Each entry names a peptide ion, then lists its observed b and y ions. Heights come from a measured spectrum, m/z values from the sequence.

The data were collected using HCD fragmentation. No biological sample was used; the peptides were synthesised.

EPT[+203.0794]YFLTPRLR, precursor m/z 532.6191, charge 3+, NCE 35
1065.620:41 [y8],
902.557:97 [y7],
755.489:66 [y6],
685.377:32 [y9^2+],
642.405:31 [y5],
541.357:41 [y4],
533.314:82 [y8^2+],
451.782:100 [y7^2+],
378.248:43 [y6^2+],
288.203:12 [y2],
271.182:24 [y4^2+],
227.103:8 [b2],
175.119:71 [y1]

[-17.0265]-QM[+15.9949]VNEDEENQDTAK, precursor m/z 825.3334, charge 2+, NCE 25
1432.517:2 [b12],
1391.592:3 [y12],
1292.524:36 [y11],
1216.442:10 [b10],
1178.481:39 [y10],
1088.384:2 [b9],
1049.438:100 [y9],
974.341:5 [b8],
934.411:39 [y8],
845.298:10 [b7],
805.369:51 [y7],
716.256:20 [b6],
696.300:26 [y12^2+],
676.326:47 [y6],
646.766:22 [y11^2+],
601.229:76 [b5],
562.283:19 [y5],
472.186:33 [b4],
434.225:34 [y4],
358.143:41 [b3],
319.198:21 [y3],
259.075:79 [b2],
218.150:24 [y2],
147.113:19 [y1]

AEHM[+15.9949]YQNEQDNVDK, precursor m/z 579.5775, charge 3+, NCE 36
1019.389:4 [b8],
961.422:31 [y8],
890.346:21 [b7],
847.379:35 [y7],
776.303:48 [b6],
718.337:53 [y6],
648.245:63 [b5],
590.278:96 [y5],
510.198:11 [b8^2+],
485.181:79 [b4],
475.251:58 [y4],
445.677:3 [b7^2+],
388.655:10 [b6^2+],
361.208:36 [y3],
338.146:74 [b3],
324.626:9 [b5^2+],
262.140:100 [y2],
201.087:16 [b2],
147.113:46 [y1]

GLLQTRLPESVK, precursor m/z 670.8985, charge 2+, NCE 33
1194.684:60 [b11],
1170.684:19 [y10],
1095.616:65 [b10],
1057.600:45 [y9],
1008.584:63 [b9],
929.541:39 [y8],
879.541:2 [b8],
828.494:12 [y7],
782.488:48 [b7],
672.393:16 [y6],
669.404:40 [b6],
642.388:12 [y11^2+],
597.846:2 [b11^2+],
585.846:58 [y10^2+],
559.309:47 [y5],
548.311:15 [b10^2+],
529.304:18 [y9^2+],
513.303:3 [b5],
504.795:5 [b9^2+],
462.256:3 [y4],
440.274:3 [b8^2+],
412.255:4 [b4],
391.748:2 [b7^2+],
335.206:1 [b6^2+],
333.213:51 [y3],
284.197:23 [b3],
246.181:30 [y2],
171.113:40 [b2],
147.113:100 [y1]

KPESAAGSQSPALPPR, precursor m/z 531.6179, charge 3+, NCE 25
1224.622:3 [b13],
1111.538:4 [b12],
943.448:39 [b10],
856.416:20 [b9],
737.430:24 [y7],
728.357:10 [b8],
650.398:95 [y6],
641.325:9 [b7],
612.815:5 [b13^2+],
584.304:7 [b6],
556.273:7 [b12^2+],
553.346:18 [y5],
520.754:4 [b11^2+],
513.267:3 [b5],
482.309:16 [y4],
472.228:30 [b10^2+],
442.230:1 [b4],
428.712:10 [b9^2+],
369.224:62 [y3],
364.682:4 [b8^2+],
355.198:1 [b3],
325.703:100 [y6^2+],
321.166:2 [b7^2+],
272.172:2 [y2],
241.658:1 [y4^2+],
226.155:2 [b2],
185.116:9 [y3^2+],
175.119:3 [y1]

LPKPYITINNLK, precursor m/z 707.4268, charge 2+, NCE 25
1300.762:1 [y11],
1267.741:4 [b11],
1203.710:13 [y10],
1154.657:3 [b10],
1075.615:100 [y9],
1040.614:1 [b9],
978.562:5 [y8],
926.571:3 [b8],
815.499:5 [y7],
813.487:2 [b7],
712.439:6 [b6],
702.414:10 [y6],
650.885:35 [y11^2+],
634.374:2 [b11^2+],
602.358:84 [y10^2+],
601.367:3 [y5],
599.355:2 [b5],
577.832:3 [b10^2+],
538.311:9 [y9^2+],
520.811:1 [b9^2+],
488.283:4 [y4],
436.292:1 [b4],
374.240:1 [y3],
339.239:45 [b3],
260.197:2 [y2],
211.144:19 [b2],
147.113:6 [y1]

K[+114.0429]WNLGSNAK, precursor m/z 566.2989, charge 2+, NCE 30
985.485:6 [b8],
914.448:3 [b7],
889.453:41 [y8],
800.405:4 [b6],
713.373:3 [b5],
703.373:100 [y7],
656.351:11 [b4],
589.330:32 [y6],
543.267:12 [b3],
476.246:52 [y5],
429.224:19 [b2],
419.225:7 [y4],
332.193:6 [y3],
218.150:6 [y2],
147.113:14 [y1]

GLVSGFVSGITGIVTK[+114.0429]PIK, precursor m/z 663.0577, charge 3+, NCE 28
1426.863:3 [y13],
1327.794:32 [y12],
1240.762:18 [y11],
1183.741:9 [y10],
1075.578:5 [b12],
1070.657:76 [y9],
1018.557:9 [b11],
969.609:52 [y8],
917.509:3 [b10],
912.588:15 [y7],
909.030:46 [y17^2+],
859.496:100 [y16^2+],
815.980:38 [y15^2+],
804.425:4 [b9],
799.504:61 [y6],
787.469:19 [y14^2+],
747.404:11 [b8],
713.935:26 [y13^2+],
700.435:49 [y5],
664.401:20 [y12^2+],
660.372:3 [b7],
620.885:7 [y11^2+],
599.388:17 [y4],
561.303:14 [b6],
535.832:11 [y9^2+],
400.255:6 [y6^2+],
357.250:35 [y3],
357.213:16 [b4],
350.721:2 [y5^2+],
270.181:45 [b3],
260.197:2 [y2],
171.113:59 [b2],
147.113:11 [y1]

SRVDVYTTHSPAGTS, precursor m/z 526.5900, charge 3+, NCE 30
1146.554:20 [b10],
1059.522:9 [b9],
922.463:18 [b8],
858.395:5 [y9],
821.415:6 [b7],
736.860:21 [b14^2+],
720.367:19 [b6],
686.336:91 [b13^2+],
657.826:77 [b12^2+],
622.307:11 [b11^2+],
573.781:100 [b10^2+],
557.304:33 [b5],
530.265:25 [b9^2+],
458.236:23 [b4],
411.211:3 [b7^2+],
264.119:2 [y3],
207.098:15 [y2],
106.050:74 [y1]

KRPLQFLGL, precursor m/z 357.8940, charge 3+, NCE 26
770.467:48 [b6],
623.399:39 [b5],
495.340:2 [b4],
470.790:28 [b8^2+],
442.279:10 [b7^2+],
385.737:59 [b6^2+],
312.203:29 [b5^2+],
285.203:11 [b2],
248.174:3 [b4^2+],
189.123:61 [y2],
143.105:3 [b2^2+],
132.102:100 [y1]

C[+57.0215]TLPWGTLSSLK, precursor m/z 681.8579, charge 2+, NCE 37
1101.630:12 [y10],
988.546:100 [y9],
891.493:42 [y8],
705.414:61 [y7],
648.393:12 [y6],
547.345:21 [y5],
494.777:17 [y9^2+],
434.261:33 [y4],
375.170:19 [b3],
347.229:14 [y3],
262.086:86 [b2],
260.197:14 [y2],
147.113:29 [y1]

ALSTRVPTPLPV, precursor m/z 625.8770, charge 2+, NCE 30
1066.625:5 [y10],
1036.615:49 [b10],
826.478:9 [b8],
628.378:4 [b6],
529.309:2 [b5],
518.811:1 [b10^2+],
462.269:3 [b9^2+],
425.276:2 [y4],
215.139:100 [y2],
185.128:2 [b2]

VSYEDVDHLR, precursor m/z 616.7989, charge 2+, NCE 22
1133.522:12 [y9],
1046.490:25 [y8],
883.427:33 [y7],
754.384:25 [y6],
639.357:21 [y5],
594.241:12 [b5],
567.265:79 [y9^2+],
540.289:17 [y4],
523.749:100 [y8^2+],
479.214:4 [b4],
425.262:8 [y3],
288.203:4 [y2],
187.108:12 [b2],
175.119:4 [y1]